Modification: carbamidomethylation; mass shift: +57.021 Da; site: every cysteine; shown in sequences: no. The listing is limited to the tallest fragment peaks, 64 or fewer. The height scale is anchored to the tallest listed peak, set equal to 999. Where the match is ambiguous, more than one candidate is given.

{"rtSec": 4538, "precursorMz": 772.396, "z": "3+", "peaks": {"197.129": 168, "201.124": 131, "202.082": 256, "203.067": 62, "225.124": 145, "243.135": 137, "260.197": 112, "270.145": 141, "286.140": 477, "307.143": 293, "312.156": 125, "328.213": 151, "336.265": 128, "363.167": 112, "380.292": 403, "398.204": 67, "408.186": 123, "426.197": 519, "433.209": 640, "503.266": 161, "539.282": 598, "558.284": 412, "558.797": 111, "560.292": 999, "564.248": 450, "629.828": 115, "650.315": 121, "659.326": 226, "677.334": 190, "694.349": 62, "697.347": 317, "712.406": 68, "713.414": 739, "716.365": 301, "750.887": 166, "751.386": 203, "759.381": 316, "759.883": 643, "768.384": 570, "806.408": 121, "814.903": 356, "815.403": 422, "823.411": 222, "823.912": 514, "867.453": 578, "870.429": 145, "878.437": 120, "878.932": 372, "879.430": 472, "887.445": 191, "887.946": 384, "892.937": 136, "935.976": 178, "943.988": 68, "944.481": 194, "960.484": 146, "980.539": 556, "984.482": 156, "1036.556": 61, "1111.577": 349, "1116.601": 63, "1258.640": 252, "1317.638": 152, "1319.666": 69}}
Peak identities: 307.143 y2 +CK | 503.266 y4 +PV | 560.292 y5 +G | 697.347 y6 +H | 768.384 y7 +A | 867.453 y8 +V | 980.539 y9 +L | 1111.577 y10 +M | 1258.640 y11 +F | 629.828 y11(2+) | 694.349 y12(2+) +E | 750.887 y13(2+) +L | 558.284 b4 | 659.326 b10-H2O(2+) | 716.365 b11-NH3(2+) | 751.386 y13(2+) isotope
Peptide call: (+43.01)-Q(+0.98)KEKEKLEFMLVAHGPVCK 0.65 or (+43.01)-QKEKEKLEFMLVAHGPVCK as its M+1 isotope 0.25
Protein match: Fos-related antigen 2 (FOSL2, P15408) | Position in protein: 174-192

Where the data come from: Biological source: Homo sapiens. Sample details: strain: U2OS; treatment: hydroxyurea; time: 2 h; extract: His10-SUMO-2 conjugate purification (denaturing). Fragmentation: HCD.